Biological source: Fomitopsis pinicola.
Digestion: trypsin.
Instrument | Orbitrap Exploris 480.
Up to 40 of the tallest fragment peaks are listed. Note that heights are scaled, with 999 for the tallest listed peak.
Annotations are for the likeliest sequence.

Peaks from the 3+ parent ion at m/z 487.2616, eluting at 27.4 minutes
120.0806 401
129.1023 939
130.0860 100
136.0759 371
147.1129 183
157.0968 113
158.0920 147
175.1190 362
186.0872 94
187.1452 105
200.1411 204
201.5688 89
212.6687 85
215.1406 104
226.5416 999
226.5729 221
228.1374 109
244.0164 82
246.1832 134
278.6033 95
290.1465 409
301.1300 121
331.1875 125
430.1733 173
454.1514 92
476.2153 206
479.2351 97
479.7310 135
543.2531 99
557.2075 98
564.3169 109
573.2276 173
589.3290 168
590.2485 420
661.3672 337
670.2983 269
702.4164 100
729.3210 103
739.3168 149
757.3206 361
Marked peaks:
175.1190,y1+ +R
564.3169,y4+ +LFE
661.3672,y5+ +P
331.1875,y5++
301.1300,b2+ +YH
430.1733,b3+ +E
543.2531,b4+ +L
158.0920,y1-NH3+
120.0806,imm F
136.0759,imm Y
Top candidate: YHELQKPLFER
How sure: very strong, 99%
Close rivals: n/a
Precursor error: +0.7 ppm
Matched intensity: 26%
Bonds covered: 6 of 10
Protein: Nucleosome assembly protein (FOMPIDRAFT_1025608, S8F241)
Order taken from the database: Y1-H2, Q5-K6, L8-E10